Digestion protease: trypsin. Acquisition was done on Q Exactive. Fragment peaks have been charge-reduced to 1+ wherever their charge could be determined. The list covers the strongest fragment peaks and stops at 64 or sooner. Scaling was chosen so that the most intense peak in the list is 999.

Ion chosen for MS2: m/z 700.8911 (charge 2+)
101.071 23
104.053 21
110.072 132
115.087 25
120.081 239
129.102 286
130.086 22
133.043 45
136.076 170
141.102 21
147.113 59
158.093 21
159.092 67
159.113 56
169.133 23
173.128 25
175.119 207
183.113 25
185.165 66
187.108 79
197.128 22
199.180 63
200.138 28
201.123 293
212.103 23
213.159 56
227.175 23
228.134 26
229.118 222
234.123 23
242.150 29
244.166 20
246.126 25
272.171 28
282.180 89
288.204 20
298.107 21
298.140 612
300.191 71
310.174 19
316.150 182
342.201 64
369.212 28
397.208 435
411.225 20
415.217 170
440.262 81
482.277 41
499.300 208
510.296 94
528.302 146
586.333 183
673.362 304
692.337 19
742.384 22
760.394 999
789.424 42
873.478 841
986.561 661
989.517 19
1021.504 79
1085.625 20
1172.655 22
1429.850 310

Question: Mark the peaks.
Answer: 175.12 -> y1 +R; 288.20 -> y2 +I; 499.30 -> y4 +PN; 586.33 -> y5 +S; 673.36 -> y6 +S; 760.39 -> y7 +S; 873.48 -> y8 +I; 986.56 -> y9 +L; 1085.63 -> y10 +V; 1172.66 -> y11 +S; 229.12 -> b2 +DL; 316.15 -> b3 +S; 415.22 -> b4 +V; 528.30 -> b5 +L; 158.09 -> y1-NH3; 482.28 -> y4-NH3; 742.38 -> y7-H2O; 298.14 -> b3-H2O; 397.21 -> b4-H2O; 510.30 -> b5-H2O; 201.12 -> a2; 159.11 -> int SV-CO; 185.17 -> int VL-CO; 187.11 -> int SV; 199.18 -> int LI-CO; 200.14 -> int NI-CO; 212.10 -> int PN; 213.16 -> int VL; 227.18 -> int LI; 228.13 -> int NI; 282.18 -> int LSV-H2O; 300.19 -> int LSV

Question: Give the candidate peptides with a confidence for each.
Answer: DLSVLISSSPNIR (99%)